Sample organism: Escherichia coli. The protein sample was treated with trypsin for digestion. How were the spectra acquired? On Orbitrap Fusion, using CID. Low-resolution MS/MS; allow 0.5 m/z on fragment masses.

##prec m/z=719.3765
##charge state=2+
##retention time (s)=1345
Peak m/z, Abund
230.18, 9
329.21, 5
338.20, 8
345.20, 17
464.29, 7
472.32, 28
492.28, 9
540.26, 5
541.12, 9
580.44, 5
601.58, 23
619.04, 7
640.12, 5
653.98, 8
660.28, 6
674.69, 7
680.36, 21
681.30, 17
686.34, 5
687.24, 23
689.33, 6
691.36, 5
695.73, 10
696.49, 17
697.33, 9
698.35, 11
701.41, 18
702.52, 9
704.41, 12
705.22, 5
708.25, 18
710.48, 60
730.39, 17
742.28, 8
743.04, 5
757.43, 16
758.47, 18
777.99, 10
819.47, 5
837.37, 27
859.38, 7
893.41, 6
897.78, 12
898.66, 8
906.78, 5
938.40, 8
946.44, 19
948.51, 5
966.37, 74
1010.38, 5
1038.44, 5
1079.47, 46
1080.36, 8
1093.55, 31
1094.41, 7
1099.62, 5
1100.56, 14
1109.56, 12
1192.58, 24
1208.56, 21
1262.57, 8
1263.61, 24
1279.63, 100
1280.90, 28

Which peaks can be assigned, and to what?
y4 472.32 | y6 730.39 | y7 859.38 | y8 946.44 | y9 1093.55 | b1 345.20 | b2 492.28 | b4 708.25 | b5 837.37 | b6 966.37 | b7 1079.47 | b8 1192.58 | b9 1263.61 | b5-H2O 819.47 | b6-H2O 948.51 | a2 464.29 | a4 680.36 | a6 938.40 | p-H2O²⁺ 710.48 | b7 isotope 1080.36 | y9 isotope 1094.41

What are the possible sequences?
[+229.1629]-DFSEEEIIAR - 99%

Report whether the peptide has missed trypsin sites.
It has none.

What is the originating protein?
Fatty acid oxidation complex subunit alpha (fadB, Q8X8I2), residues 621 to 630.